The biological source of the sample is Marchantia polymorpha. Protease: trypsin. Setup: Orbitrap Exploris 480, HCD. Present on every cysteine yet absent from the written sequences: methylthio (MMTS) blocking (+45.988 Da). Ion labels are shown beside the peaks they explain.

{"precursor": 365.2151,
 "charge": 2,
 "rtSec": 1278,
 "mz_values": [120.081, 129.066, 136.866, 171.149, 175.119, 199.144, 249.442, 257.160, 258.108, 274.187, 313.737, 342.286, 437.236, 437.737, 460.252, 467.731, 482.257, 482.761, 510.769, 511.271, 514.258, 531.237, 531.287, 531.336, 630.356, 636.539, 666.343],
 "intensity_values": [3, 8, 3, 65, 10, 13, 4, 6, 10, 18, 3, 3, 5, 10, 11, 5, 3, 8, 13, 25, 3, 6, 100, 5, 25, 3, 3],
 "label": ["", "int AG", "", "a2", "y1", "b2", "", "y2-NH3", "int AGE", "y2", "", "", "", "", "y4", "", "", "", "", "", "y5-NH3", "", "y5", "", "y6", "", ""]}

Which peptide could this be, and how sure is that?
#1 VVAGEVR | near certain

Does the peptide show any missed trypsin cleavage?
None.

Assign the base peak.
Peak m/z 531.287 -> y5: the last 5 residues (AGEVR), charge 1+.